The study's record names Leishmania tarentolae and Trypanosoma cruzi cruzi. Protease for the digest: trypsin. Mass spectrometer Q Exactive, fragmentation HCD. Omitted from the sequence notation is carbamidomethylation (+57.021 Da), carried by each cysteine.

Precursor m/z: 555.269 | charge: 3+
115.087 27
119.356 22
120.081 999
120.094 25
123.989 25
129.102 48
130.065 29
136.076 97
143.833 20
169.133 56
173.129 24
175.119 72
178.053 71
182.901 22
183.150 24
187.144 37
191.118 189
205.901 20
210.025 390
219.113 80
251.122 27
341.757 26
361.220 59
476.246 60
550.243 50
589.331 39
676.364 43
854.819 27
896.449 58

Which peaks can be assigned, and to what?
y1+ (175.12) | y3+ (361.22) | y4+ (476.25) | y5+ (589.33) | y6+ (676.36) | y8+ (896.45) | b2+ (219.11) | a2+ (191.12) | internal-MFRD (550.24) | immonium F (120.08) | immonium Y (136.08)

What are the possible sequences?
FAMFRDGYSLDSVR
P(correct): 0.99

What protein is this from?
TRUD domain-containing protein (LtaPh_1112700, A0A640KAZ6, Leishmania tarentolae), residues 157 to 170.

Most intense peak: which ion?
The signal at m/z 120.081 corresponds to immonium F, namely the immonium ion of phenylalanine.

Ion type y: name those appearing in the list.
y1, y3, y4, y5, y6 and y8.

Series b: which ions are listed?
b2.